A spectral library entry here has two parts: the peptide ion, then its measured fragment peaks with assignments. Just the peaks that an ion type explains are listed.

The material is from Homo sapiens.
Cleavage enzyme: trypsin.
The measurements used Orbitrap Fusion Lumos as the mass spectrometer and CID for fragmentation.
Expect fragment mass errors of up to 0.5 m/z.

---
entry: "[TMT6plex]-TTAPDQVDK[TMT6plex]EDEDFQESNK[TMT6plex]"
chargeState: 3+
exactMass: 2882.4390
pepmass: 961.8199
ions:
  914.39: 100  # y11++
  830.33: 82  # b11++
  1191.54: 47  # y16++
  715.33: 33  # b5
  981.54: 32  # y6
  1057.53: 30  # b8
  1226.62: 24  # y17++
  1058.55: 20  # b8 13C
  1225.61: 19  # y8
  982.60: 17  # y6 13C
  772.76: 16  # b10++
  1076.26: 16  # y14-H2O++
  503.31: 15  # b3
  894.85: 15  # b12++
  577.31: 14  # y3
  1154.37: 14  # b16++
  716.40: 14  # b5 13C
  951.87: 13  # b13++
  1084.87: 9  # y14++
  432.26: 8  # b2
  1255.01: 8  # b18++
  706.44: 8  # y4
  1096.61: 7  # y7
  1340.63: 7  # y9
  708.12: 6  # b9++
  1341.67: 6  # y9 13C
  942.63: 6  # b7
  905.08: 6  # y11-H2O++
  834.48: 5  # y5
  376.25: 5  # y1
  1097.56: 4  # y7 13C
  843.34: 4  # b6
  578.28: 4  # y3 13C
  331.20: 4  # b1
  490.31: 4  # y2
  475.27: 4  # a3
Probability correct: 0.99